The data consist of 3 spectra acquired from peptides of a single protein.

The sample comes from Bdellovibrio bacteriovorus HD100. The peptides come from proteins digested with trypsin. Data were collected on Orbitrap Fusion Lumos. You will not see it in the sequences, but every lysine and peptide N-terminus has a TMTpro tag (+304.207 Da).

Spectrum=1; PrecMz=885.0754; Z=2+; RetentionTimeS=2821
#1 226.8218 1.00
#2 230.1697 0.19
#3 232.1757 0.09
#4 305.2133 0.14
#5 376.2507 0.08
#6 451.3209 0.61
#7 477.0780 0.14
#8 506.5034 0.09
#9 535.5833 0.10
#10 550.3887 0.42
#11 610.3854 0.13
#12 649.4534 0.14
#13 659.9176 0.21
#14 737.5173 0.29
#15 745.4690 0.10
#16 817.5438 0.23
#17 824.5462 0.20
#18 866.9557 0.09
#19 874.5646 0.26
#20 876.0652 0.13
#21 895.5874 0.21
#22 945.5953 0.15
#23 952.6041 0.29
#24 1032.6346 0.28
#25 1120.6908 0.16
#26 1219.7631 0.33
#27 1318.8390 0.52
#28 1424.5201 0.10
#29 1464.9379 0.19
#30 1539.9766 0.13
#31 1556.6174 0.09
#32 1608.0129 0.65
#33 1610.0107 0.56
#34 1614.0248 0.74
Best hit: KSAGPAVVK
Estimated probability: 0.99
Runners-up: none
Annotation:
  305.2133 whole tag
  451.3209 y1+
  550.3887 y2+
  610.3854 b7++
  649.4534 y3+
  659.9176 b8++
  737.5173 b1+
  817.5438 y5+
  824.5462 b2+
  874.5646 y6+
  876.0652 prec-H2O++
  895.5874 b3+
  945.5953 y7+
  952.6041 b4+
  1032.6346 y8+
  1120.6908 b6+
  1219.7631 b7+
  1318.8390 b8+

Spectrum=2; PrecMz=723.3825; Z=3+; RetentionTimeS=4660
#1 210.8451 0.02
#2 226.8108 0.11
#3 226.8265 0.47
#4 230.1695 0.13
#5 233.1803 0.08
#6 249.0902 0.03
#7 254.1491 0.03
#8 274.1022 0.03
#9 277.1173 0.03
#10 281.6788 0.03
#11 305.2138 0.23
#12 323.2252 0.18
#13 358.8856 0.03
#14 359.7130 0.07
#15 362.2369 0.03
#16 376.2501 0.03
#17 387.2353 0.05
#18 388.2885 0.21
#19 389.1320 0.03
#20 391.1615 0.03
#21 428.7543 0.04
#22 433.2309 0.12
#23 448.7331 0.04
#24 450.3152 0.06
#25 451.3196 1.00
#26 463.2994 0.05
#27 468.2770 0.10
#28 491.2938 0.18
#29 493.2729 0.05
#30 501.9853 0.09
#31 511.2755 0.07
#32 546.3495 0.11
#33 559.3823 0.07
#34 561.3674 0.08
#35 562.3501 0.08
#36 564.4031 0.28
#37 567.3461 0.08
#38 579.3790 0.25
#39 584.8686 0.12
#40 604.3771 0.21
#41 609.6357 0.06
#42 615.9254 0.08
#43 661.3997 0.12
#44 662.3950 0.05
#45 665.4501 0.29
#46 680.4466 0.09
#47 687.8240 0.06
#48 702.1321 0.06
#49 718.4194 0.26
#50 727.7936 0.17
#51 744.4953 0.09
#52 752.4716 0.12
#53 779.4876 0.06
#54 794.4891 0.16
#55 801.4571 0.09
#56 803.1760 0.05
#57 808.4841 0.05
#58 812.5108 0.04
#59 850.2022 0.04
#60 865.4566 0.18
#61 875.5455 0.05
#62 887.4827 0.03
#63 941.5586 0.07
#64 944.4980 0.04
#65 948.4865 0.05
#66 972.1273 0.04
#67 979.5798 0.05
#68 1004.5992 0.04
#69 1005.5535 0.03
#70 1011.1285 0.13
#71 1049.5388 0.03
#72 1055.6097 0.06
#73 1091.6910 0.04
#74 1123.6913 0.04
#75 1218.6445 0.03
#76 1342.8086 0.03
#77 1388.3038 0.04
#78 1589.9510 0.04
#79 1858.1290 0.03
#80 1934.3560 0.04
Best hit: WLGGM[Oxidation]M[Oxidation]TNFETIK
Estimated probability: 0.99
Runners-up: none
Annotation:
  305.2138 whole tag
  391.1615 int. NFE
  451.3196 y1+
  463.2994 a1+
  491.2938 b1+
  564.4031 y2+
  604.3771 b2+
  661.3997 b3+
  665.4501 y3+
  718.4194 b4+
  794.4891 y4+
  801.4571 b5-CH4SO+
  865.4566 b5+
  941.5586 y5+
  948.4865 b6-CH4SO+
  1049.5388 b7-CH4SO+
  1055.6097 y6+

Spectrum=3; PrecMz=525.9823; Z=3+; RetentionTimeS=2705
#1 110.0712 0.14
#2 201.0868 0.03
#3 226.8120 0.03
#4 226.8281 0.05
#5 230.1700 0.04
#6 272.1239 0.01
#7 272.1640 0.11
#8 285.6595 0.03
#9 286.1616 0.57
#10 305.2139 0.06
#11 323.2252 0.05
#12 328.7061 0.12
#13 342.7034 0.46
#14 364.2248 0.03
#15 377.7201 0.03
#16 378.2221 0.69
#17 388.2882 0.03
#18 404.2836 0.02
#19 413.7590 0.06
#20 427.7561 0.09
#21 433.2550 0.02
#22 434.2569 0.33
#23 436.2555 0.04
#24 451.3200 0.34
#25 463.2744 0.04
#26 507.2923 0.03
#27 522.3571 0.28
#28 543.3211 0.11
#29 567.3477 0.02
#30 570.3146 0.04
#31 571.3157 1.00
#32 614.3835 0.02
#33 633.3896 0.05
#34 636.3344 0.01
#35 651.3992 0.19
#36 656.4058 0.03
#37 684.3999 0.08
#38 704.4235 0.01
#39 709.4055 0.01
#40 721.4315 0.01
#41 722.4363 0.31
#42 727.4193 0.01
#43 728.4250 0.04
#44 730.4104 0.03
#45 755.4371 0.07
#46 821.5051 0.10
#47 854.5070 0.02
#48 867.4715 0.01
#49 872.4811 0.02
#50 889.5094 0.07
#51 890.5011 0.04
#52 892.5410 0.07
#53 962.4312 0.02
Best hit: EHIAVAEAK
Estimated probability: 0.99
Runners-up: none
Annotation:
  110.0712 immonium H
  201.0868 int. AE
  272.1239 int. AEA
  286.1616 b2++
  305.2139 whole tag
  342.7034 b3++
  378.2221 b4++
  427.7561 b5++
  434.2569 b1+
  451.3200 y1+
  463.2744 b6++
  522.3571 y2+
  543.3211 a2+
  571.3157 b2+
  633.3896 y3-H2O+
  651.3992 y3+
  656.4058 a3+
  684.3999 b3+
  704.4235 y4-H2O+
  722.4363 y4+
  755.4371 b4+
  821.5051 y5+
  854.5070 b5+
  892.5410 y6+

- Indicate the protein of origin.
  Small ribosomal subunit protein uS2 (rpsB, Q6MGY6).

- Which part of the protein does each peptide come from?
  WLGGMMTNFETIK (96-108), EHIAVAEAK (169-177), KSAGPAVVK (272-280).

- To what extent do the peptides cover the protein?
  Out of 313 residues, 31; that is 10%.